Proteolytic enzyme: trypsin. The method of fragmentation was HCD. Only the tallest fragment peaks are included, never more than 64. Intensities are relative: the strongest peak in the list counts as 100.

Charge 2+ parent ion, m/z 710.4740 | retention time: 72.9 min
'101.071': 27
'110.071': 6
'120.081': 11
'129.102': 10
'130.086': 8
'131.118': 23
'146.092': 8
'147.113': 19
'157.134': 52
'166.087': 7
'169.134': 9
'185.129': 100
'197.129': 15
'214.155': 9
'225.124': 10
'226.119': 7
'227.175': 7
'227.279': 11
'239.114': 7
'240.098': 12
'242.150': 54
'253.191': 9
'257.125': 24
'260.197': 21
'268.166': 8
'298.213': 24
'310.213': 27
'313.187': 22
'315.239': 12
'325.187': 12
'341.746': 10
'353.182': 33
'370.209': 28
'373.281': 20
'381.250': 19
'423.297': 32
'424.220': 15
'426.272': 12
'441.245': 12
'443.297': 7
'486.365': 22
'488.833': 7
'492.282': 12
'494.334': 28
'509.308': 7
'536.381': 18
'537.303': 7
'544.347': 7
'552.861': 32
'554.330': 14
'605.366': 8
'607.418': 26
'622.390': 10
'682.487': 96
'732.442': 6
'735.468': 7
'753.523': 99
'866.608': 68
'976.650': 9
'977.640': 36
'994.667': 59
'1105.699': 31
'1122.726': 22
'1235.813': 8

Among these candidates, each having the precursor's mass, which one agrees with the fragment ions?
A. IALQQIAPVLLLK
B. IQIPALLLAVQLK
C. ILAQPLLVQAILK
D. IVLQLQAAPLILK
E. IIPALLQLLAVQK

Choose A, IALQQIAPVLLLK.

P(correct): 90%
Assigned peaks:
| m/z | ion |
|---|---|
| 101.071 | imm Q |
| 129.102 | y1-H2O |
| 130.086 | y1-NH3 |
| 147.113 | y1 |
| 157.134 | a2 |
| 169.134 | int PV-CO |
| 185.129 | b2 |
| 197.129 | int PV |
| 214.155 | int LQ-CO |
| 227.175 | int LL |
| 242.150 | int LQ |
| 257.125 | int QQ |
| 260.197 | y2 |
| 268.166 | int APV |
| 298.213 | b3 |
| 310.213 | int PVL |
| 313.187 | int ALQ |
| 341.746 | y6²⁺ |
| 370.209 | int LQQ |
| 373.281 | y3 |
| 381.250 | int IAPV |
| 423.297 | int PVLL |
| 426.272 | b4 |
| 441.245 | int ALQQ |
| 486.365 | y4 |
| 536.381 | int PVLLL |
| 537.303 | b5-NH3 |
| 554.330 | b5 |
| 682.487 | y6 |
| 753.523 | y7 |
| 866.608 | y8 |
| 977.640 | y9-NH3 |
| 994.667 | y9 |
| 1105.699 | y10-NH3 |
| 1122.726 | y10 |
| 1235.813 | y11 |